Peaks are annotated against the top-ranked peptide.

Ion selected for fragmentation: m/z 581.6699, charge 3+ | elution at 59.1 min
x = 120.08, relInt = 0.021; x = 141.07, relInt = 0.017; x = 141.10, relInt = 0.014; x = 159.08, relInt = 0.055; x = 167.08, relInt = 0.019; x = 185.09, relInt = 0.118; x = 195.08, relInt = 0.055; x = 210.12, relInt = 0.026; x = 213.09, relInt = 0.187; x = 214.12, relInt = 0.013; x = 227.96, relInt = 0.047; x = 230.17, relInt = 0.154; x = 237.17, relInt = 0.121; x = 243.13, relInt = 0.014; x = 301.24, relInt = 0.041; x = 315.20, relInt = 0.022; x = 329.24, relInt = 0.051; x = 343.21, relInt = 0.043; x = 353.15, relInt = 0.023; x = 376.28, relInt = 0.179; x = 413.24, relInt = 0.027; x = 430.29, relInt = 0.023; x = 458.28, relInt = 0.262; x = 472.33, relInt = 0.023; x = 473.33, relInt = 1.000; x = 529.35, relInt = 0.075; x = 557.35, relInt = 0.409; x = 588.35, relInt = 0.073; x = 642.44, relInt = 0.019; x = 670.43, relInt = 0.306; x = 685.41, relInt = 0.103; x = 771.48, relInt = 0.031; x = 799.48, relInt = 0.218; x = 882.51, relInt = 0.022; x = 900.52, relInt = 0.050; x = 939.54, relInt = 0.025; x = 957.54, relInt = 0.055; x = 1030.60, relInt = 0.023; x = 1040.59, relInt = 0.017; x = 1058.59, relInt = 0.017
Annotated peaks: 376.28 [y1], 473.33 [y2], 237.17 [y2++], 588.35 [y3], 685.41 [y4], 343.21 [y4++], 329.24 [b1], 458.28 [b2], 557.35 [b3], 670.43 [b4], 799.48 [b5], 900.52 [b6], 957.54 [b7], 1058.59 [b8], 413.24 [y6-H2O++], 882.51 [b6-H2O], 939.54 [b7-H2O], 1040.59 [b8-H2O], 301.24 [a1], 430.29 [a2], 529.35 [a3], 642.44 [a4], 771.48 [a5], 1030.60 [a8], 141.07 [int TG-H2O], 159.08 [int TG], 185.09 [int PD-CO], 213.09 [int PD], 243.13 [int LE], 230.17 [whole tag]
First choice: [TMT6plex]-VEVLETGTPDPK[TMT6plex]
ID confidence: 99%
Modified residues: a TMT 6/10/11-plex tag on the N-terminus and a TMT 6/10/11-plex tag on K12
Elemental formula: C72[13C]8H133N15[15N]2O25
Monoisotopic mass: 1741.9868 Da
Precursor mass error: +0.6 ppm
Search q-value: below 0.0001

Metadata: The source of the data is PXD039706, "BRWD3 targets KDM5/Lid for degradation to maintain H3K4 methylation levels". Sample origin: Drosophila melanogaster. Experimental condition: material: embryos; time: 18-24 h after egg laying; extract: anti-HA immunoprecipitation; mixed conditions: BRWD3-HA IP and Oregon-R control IP, 3 replicates each. For digestion, trypsin was used. Mass spectrometer: Orbitrap Fusion. Fragmentation method: HCD.